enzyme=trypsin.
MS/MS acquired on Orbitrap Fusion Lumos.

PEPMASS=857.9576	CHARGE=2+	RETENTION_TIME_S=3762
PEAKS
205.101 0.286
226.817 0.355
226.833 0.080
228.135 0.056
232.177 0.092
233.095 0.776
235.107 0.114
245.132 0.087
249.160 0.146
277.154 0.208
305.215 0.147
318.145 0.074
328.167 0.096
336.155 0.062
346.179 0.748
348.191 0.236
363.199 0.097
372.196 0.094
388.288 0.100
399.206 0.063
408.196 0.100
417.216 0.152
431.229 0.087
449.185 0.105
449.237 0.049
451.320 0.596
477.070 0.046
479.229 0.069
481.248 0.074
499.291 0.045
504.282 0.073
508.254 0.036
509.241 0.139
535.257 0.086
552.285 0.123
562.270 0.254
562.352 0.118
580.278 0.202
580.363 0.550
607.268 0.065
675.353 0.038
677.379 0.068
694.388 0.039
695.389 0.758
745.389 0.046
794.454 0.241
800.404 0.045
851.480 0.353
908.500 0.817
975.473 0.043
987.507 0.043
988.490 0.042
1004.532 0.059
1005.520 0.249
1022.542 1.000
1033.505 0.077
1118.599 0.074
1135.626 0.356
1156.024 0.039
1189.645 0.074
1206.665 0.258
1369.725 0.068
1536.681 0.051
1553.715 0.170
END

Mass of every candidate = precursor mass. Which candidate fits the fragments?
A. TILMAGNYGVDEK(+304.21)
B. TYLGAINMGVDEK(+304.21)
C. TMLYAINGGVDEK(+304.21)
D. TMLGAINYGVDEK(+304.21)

Choice C (TMLYAINGGVDEK(+304.21)). How many b and y ions does each candidate match? 5 for A, 5 for B, 14 for C and 8 for D.

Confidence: firm, 99%
Assigned peaks: 451.320 y1 +K(+304.21), 580.363 y2 +E, 695.389 y3 +D, 794.454 y4 +V, 851.480 y5 +G, 908.500 y6 +G, 1022.542 y7 +N, 1135.626 y8 +I, 1206.665 y9 +A, 1369.725 y10 +Y, 233.095 b2 +TM, 346.179 b3 +L, 509.241 b4 +Y, 580.278 b5 +A, 562.352 y2-H2O, 677.379 y3-H2O, 1004.532 y7-H2O, 1005.520 y7-NH3, 1118.599 y8-NH3, 1189.645 y9-NH3, 328.167 b3-H2O, 562.270 b5-H2O, 675.353 b6-H2O, 205.101 a2, 481.248 a4, 552.285 a5, 228.135 internal IN, 235.107 internal YA, 245.132 internal ML, 249.160 internal LY-CO, 277.154 internal LY, 348.191 internal LYA, 408.196 internal MLY, 479.229 internal MLYA, 305.215 intact tag